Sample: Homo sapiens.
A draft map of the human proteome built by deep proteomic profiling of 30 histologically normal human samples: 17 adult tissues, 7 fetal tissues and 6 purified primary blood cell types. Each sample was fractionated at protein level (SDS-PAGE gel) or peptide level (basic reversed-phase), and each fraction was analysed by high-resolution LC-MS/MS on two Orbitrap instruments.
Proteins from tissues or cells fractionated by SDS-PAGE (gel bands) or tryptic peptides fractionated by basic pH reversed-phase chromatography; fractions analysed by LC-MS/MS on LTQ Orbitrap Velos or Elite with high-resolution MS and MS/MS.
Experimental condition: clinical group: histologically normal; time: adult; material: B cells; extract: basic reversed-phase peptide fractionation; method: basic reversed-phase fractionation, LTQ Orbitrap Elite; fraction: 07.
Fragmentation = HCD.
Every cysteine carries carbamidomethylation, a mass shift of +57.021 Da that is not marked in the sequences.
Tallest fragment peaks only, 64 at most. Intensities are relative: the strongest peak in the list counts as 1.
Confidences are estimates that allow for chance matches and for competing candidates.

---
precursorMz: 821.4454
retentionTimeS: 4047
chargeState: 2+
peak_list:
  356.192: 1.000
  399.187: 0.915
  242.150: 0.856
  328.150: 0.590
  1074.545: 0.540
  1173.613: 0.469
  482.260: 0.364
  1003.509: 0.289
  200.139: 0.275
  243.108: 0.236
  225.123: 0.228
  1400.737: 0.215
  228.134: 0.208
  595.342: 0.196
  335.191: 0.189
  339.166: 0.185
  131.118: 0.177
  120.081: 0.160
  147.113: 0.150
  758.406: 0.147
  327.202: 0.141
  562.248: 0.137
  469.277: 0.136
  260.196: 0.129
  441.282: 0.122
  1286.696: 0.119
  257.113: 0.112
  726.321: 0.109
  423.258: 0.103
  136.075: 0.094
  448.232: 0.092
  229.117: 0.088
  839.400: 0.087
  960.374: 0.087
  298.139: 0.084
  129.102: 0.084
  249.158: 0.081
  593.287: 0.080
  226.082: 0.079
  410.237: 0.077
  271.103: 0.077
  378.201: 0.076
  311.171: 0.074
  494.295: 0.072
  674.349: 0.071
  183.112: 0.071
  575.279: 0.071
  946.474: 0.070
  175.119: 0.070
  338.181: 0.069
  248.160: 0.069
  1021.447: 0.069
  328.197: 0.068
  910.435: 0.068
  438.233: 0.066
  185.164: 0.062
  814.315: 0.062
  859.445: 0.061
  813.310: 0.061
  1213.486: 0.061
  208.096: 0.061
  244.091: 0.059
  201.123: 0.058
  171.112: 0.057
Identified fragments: 147.113 (y1 +K), 248.160 (y2 +T), 335.191 (y3 +S), 482.260 (y4 +F), 595.342 (y5 +L), 758.406 (y6 +Y), 1003.509 (y9 +GST), 1074.545 (y10 +A), 1173.613 (y11 +V), 1286.696 (y12 +I), 1400.737 (y13 +N), 242.150 (b2 +IQ), 356.192 (b3 +N), 469.277 (b4 +I), 129.102 (y1-H2O), 225.123 (b2-NH3), 338.181 (b3-H2O), 339.166 (b3-NH3), 328.197 (a3), 441.282 (a4), 171.112 (internal-VA), 200.139 (internal-NI-CO), 228.134 (internal-NI), 243.108 (internal-QN), 327.202 (internal-NIV), 378.201 (internal-TYL), 120.081 (imm F), 136.075 (imm Y)
Proposed peptide: IQNIVAGSTYLFSTK
Confidence in the match: very high
Other possibilities: -
Elemental formula: C75H120N18O23 | Calculated monoisotopic mass: 1640.8774 Da | Share of listed intensity explained: 61% | Bonds covered: 11 of 14 | Protein match: Leucyl-cystinyl aminopeptidase (LNPEP, Q9UIQ6) | Location: 963-977 | Taxon: Homo sapiens